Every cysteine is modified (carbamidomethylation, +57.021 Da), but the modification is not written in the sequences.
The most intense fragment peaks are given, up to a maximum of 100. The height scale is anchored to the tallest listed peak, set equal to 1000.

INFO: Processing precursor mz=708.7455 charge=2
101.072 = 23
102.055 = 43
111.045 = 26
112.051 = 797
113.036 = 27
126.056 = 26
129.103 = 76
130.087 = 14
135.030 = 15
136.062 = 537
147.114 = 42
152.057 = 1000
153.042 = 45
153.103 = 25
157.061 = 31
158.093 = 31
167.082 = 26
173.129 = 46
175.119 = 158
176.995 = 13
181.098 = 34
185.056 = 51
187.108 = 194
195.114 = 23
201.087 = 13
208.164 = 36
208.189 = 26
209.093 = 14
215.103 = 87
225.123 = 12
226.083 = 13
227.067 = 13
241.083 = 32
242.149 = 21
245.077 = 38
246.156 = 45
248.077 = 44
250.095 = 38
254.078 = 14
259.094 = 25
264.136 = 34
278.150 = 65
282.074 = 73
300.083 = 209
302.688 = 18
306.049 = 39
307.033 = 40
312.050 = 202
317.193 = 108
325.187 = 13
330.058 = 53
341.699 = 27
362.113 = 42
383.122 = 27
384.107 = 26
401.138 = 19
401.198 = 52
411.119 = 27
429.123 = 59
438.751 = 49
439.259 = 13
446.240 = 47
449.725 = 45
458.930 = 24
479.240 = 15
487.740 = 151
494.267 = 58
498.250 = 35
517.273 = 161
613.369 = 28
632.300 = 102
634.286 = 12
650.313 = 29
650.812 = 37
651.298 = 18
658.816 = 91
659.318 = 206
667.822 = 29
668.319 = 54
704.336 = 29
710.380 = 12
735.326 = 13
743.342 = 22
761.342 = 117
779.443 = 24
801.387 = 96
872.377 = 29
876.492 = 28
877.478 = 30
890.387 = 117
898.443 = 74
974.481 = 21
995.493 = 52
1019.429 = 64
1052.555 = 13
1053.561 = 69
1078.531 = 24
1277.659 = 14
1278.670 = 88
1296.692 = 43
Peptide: S(+79.97)DDEEEDAEAAR
Reliability: very strong, 99%
Mods: phosphorylation on S1
Chemical formula: C50H78N15O31P
Precursor mass error: +2.7 ppm
Matched intensity: 19%
From protein: Elongation factor 1-beta (NCU06035, Q7S4F0)
Location: 112-123
Neutral mass: 1415.476 Da
Cleavage: one end was not made by the enzyme
Order not fixed by the main ion series: S1-D3
Peak assignments: 102.055 (immonium E), 158.093 (y1-NH3), 175.119 (y1), 185.056 (b2-H3PO4), 246.156 (y2), 300.083 (b3-H3PO4), 317.193 (y3), 429.123 (b4-H3PO4), 446.240 (y4), 517.273 (y5), 632.300 (y6), 761.342 (y7), 872.377 (y8-H2O), 890.387 (y8), 1019.429 (y9)

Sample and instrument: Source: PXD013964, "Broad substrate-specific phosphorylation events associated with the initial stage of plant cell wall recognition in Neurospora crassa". The biological material was derived from Neurospora crassa. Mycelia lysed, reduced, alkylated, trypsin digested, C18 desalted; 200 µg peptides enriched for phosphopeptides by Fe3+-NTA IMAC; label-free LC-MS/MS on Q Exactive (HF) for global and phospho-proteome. The sample: strain: FGSC 2489; genotype: wild type; medium: Vogel's salts, pre-grown on 2% sucrose; treatment: D-xylose; dose: 2 mM; time: 2 minute; extract: IMAC phosphopeptide enrichment. Digestion was done with trypsin.